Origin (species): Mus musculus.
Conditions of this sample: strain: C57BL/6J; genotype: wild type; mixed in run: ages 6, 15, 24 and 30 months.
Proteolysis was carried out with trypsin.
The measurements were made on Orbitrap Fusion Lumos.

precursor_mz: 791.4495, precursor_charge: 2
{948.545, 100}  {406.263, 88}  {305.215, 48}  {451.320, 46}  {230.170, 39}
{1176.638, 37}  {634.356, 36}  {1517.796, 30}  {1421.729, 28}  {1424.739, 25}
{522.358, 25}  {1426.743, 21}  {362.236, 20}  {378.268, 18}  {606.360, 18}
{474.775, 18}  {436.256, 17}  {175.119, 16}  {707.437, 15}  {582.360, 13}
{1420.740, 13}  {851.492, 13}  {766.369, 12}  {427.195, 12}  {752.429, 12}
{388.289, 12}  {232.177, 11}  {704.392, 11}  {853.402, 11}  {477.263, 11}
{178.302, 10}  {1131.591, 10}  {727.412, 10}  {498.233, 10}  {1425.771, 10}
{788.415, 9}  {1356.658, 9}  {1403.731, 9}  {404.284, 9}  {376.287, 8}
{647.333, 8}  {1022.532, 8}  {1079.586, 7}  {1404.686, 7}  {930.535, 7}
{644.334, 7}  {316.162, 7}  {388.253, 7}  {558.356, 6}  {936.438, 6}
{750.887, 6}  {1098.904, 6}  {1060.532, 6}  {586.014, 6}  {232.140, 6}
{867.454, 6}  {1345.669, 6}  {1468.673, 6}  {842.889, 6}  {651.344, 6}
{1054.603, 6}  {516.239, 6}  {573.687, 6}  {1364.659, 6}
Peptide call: [+304.2071]-TPMPGSGQAK[+304.2071]
Estimated confidence: firm
Close rivals: -
Elemental formula: C56[13C]14H118N14[15N]4O20S
Matched intensity: 48%
Bond coverage: 7 of 9
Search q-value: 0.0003
Protein match: Nuclear distribution protein nudE homolog 1 (Nde1, Q9CZA6)
Residues: 191-200
Observed mass: 1580.884 Da
Stretches of unproven order: G5-S6, G7-Q8
Fragment ions: 451.320: y1, 522.358: y2, 707.437: y4, 851.492: y6, 948.545: y7, 474.775: y7++, 1079.586: y8, 1176.638: y9, 406.263: b1, 634.356: b3, 930.535: y7-H2O, 378.268: a1, 606.360: a3, 427.195: internal-PGSGQ, 498.233: internal-PGSGQA, 305.215: intact tag